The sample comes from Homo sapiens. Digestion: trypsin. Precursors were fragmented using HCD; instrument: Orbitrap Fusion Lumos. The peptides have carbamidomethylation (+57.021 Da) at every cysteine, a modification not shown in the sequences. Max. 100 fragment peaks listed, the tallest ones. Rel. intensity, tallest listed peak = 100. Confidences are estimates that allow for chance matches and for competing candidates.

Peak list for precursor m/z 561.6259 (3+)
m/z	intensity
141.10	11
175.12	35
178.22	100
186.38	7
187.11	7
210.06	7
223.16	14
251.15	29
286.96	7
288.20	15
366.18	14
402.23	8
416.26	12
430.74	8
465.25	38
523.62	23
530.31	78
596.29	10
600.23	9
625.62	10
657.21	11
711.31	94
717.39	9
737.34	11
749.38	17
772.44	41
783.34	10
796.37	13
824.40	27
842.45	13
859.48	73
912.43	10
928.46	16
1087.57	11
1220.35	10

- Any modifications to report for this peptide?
  Yes. On the peptide: a diglycine remnant of ubiquitin on K9.

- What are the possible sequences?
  {"HLDVMDLSK[GG]NQIR": "99%"}

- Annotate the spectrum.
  {"175.12": "y1", "223.16": "a2", "251.15": "b2", "288.20": "y2", "366.18": "b3", "416.26": "y3", "465.25": "b4", "530.31": "y4", "596.29": "b5", "711.31": "b6", "772.44": "y5", "824.40": "b7", "842.45": "y6-NH3", "859.48": "y6"}

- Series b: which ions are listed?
  b2, b3, b4, b5, b6 and b7.

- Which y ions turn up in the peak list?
  y1, y2, y3, y4, y5 and y6.

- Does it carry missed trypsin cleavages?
  No missed sites.